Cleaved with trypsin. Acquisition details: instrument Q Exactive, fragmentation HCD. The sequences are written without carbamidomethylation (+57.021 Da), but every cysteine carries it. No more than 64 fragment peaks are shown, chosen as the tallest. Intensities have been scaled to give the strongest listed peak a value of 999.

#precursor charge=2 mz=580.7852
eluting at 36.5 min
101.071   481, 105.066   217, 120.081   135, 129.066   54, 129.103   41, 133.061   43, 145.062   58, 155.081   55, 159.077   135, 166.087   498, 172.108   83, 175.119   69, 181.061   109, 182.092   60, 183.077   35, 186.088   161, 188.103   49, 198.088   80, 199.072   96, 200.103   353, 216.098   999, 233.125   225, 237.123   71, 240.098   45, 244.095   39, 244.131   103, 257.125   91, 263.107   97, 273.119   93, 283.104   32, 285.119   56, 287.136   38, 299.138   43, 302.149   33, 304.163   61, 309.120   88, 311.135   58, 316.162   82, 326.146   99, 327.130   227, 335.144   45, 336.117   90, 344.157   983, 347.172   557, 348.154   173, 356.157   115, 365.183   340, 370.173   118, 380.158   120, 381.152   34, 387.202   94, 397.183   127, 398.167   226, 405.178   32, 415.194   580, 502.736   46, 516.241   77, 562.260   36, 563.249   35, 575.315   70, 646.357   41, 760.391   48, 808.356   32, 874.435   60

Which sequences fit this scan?
SGAANNASAELR
Confidence in the match: very strong

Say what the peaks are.
145.062 is b2, 175.119 is y1, 188.103 is a3, 198.088 is b3-H2O, 216.098 is b3, 287.136 is b4, 575.315 is y5, 646.357 is y6, 760.391 is y7, 874.435 is y8